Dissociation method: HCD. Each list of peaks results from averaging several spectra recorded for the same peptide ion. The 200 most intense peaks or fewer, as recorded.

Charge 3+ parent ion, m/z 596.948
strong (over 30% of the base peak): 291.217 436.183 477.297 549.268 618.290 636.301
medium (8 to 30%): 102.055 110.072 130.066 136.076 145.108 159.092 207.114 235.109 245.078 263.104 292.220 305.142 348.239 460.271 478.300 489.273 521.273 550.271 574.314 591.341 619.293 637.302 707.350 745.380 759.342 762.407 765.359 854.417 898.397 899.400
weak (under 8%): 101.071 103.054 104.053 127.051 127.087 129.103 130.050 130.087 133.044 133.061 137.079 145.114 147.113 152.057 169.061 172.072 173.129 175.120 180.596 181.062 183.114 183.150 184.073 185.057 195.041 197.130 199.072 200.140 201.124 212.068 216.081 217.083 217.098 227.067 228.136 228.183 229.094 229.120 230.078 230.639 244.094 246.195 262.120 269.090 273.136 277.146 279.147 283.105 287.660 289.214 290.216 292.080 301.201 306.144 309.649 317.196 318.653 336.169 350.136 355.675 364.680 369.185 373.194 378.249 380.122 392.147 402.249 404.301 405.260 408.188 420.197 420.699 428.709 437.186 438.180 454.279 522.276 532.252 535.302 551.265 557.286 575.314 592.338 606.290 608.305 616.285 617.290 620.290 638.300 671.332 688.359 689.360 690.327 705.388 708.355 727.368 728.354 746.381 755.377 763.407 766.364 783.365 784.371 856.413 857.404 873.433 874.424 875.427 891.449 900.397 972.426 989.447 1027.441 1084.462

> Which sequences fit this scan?
#1 (itraq4)-C(cam)MLSFDEGNNWK(itraq4): 99%

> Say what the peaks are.
291.22 y1+, 618.29 b4-H2O+, 549.27 b3+, 477.30 y2+, 436.18 b2+, 636.30 b4+, 898.40 b6+, 305.14 b1+, 159.09 imm(W), 591.34 y3+, 102.06 imm(E), 145.11 intact tag, 619.29 b4-H2O+ isotope, 245.08 int(DE), 521.27 a3+, 899.40 b6+ isotope, 745.38 y5-NH3+, 263.10 int(FD), 762.41 y5+, 550.27 b3+ isotope, 478.30 y2+ isotope, 574.31 y3-NH3+, 207.11 int(SF-CO), 765.36 b5-H2O+, 292.22 y1+ isotope, 637.30 b4+ isotope, 460.27 y2-NH3+, 235.11 int(SF), 277.15 a1+, 217.08 int(DE-CO), 437.19 b2+ isotope, 408.19 a2+, 592.34 y3+ isotope, 350.14 int(SFD), 229.09 int(NN), 900.40 b6+ 2nd isotope, 688.36 y4-NH3+, 874.42 y6-NH3+, 705.39 y4+, 230.64 y2-NH3++, 133.04 imm(C(cam)), 620.29 b4-H2O+ 2nd isotope, 608.31 a4+, 551.27 b3+ 2nd isotope, 783.37 b5+, 763.41 y5+ isotope, 638.30 b4+ 2nd isotope, 172.07 int(GN), 392.15 int(FDE), 746.38 y5-NH3+ isotope, 1027.44 b7+, 201.12 int(LS), 989.45 y7-NH3+, 755.38 a5+, 766.36 b5-H2O+ isotope, 873.43 y6-H2O+, 373.19 y5-NH3++, 1084.46 b8+, 522.28 a3+ isotope, 875.43 y6-NH3+ isotope, 891.45 y6+, 183.11 int(LS-H2O), 287.66 y3-NH3++, 227.07 int(DE-H2O), 104.05 imm(M), 575.31 y3-NH3+ isotope, 306.14 b1+ isotope, 217.10 int(SF-H2O), 173.13 int(LS-CO), 784.37 b5+ isotope, 689.36 y4-NH3+ isotope

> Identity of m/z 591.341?
What appears at m/z 591.341 is y3+, namely the last 3 residues (NWK), charge 1+.

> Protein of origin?
Merozoite surface protein P92 (PF92, Q8ID66), residues 191 to 202.